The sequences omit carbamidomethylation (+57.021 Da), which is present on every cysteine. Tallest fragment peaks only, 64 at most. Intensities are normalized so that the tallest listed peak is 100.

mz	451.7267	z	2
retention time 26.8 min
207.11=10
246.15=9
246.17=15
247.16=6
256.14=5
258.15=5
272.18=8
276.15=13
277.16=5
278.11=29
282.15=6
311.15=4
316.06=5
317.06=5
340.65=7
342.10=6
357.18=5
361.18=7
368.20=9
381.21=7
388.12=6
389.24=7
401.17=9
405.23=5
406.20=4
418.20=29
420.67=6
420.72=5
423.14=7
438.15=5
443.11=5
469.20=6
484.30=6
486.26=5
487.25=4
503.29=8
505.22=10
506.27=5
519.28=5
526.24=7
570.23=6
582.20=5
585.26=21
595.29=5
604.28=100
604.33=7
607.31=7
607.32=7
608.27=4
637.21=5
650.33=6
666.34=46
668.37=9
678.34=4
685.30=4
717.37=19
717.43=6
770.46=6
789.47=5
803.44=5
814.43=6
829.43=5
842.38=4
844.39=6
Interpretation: ANLWGDAR
Probability correct: 99%
Chemical formula: C39H59N13O12 | Calculated monoisotopic mass: 901.4406 Da | Precursor error: -2.0 ppm | From protein: Dual-specificity RNA pseudouridine synthase RluF (CCNA_00898, A0A0H3C4W2) | Observed mass: 901.439 Da
Peak labels:
* 246.15 = y2
* 282.15 = b3-17
* 361.18 = y3
* 401.17 = y4-17
* 418.20 = y4
* 604.28 = y5
* 717.37 = y6

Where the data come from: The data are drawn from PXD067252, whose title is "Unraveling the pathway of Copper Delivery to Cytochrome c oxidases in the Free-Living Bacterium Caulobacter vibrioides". The sample originates from Caulobacter vibrioides NA1000. Conditions of this sample: strain: NA1000; material: whole cells. enzyme=trypsin. The experiment used timsTOF Pro as its mass spectrometer.